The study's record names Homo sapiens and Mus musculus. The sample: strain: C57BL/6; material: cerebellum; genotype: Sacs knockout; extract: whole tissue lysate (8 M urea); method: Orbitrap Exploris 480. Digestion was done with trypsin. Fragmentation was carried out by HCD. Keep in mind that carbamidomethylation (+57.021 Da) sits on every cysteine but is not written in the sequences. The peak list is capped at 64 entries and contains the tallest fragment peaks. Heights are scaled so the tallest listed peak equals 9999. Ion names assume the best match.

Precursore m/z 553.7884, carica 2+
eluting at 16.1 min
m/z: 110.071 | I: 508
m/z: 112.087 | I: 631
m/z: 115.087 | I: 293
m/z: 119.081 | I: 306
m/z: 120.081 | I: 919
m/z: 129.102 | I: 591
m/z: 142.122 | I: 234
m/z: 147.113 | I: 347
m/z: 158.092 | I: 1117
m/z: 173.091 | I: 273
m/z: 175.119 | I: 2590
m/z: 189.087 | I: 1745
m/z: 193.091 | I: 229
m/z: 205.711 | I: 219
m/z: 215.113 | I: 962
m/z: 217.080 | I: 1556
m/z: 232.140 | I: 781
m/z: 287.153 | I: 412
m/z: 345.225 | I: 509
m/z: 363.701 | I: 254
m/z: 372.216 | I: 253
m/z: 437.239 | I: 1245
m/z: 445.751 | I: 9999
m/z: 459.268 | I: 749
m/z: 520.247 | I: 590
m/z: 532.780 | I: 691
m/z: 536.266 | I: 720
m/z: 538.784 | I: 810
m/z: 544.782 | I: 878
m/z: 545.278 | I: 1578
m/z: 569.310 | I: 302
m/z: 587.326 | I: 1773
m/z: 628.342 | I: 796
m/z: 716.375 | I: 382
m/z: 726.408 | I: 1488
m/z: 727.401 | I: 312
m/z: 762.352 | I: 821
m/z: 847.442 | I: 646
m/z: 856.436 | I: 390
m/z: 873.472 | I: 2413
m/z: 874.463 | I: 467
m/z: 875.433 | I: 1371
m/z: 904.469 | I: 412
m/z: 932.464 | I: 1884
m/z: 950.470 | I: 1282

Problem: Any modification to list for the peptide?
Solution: None.

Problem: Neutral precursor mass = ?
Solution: Result 1105.562 Da; calc: (m/z − 1.00728) × 2.

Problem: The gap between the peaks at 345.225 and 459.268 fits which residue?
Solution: A gap of 114.043 fits asparagine (N), residue mass 114.043.

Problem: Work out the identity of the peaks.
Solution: 175.119 = y1 +R; 232.140 = y2 +G; 345.225 = y3 +L; 459.268 = y4 +N; 587.326 = y5 +Q; 372.216 = y6^2 +R; 445.751 = y7^2 +F; 217.080 = b2 +SE; 520.247 = b4 +FR; 762.352 = b6 +QN; 875.433 = b7 +L; 932.464 = b8 +G; 158.092 = y1-NH3; 215.113 = y2-NH3; 726.408 = y6-NH3; 363.701 = y6-NH3^2; 873.472 = y7-NH3; 437.239 = y7-NH3^2; 189.087 = a2; 847.442 = a7; 904.469 = a8; 544.782 = p-H2O^2; 545.278 = p-NH3^2; 112.087 = imm R-NH3; 120.081 = imm F

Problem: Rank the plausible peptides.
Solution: SEFRQNLGR
Estimated probability: 99%

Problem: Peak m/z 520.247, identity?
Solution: The peak at m/z 520.247 is assigned to b4, which represents the first 4 residues (SEFR), charge 1+.